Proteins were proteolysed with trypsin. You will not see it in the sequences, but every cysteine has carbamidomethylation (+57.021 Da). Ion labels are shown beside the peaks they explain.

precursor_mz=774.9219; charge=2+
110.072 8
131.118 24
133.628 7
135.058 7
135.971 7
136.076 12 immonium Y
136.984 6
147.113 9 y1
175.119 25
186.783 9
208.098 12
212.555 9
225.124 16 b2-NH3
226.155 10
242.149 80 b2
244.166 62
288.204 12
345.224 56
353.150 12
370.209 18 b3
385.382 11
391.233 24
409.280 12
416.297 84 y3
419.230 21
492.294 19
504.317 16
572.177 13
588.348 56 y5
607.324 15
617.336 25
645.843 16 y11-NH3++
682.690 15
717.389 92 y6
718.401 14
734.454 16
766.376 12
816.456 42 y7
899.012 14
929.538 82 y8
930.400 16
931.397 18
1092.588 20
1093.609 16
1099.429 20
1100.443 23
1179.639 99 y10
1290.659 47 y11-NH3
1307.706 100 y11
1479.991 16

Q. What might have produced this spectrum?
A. IQQSYLVEGDLRK
Probability: 99%

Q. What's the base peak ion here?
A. The m/z 1307.706 peak is y11, meaning the last 11 residues (QSYLVEGDLRK), charge 1+.

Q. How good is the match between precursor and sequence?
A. Error -1.0 ppm vs. calculated m/z 774.9227.

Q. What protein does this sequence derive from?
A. Small ribosomal subunit protein uS13 (rpsM, P56020, Helicobacter pylori), residues 60 to 72.

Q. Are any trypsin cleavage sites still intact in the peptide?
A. 1, on the C-terminal side of R12.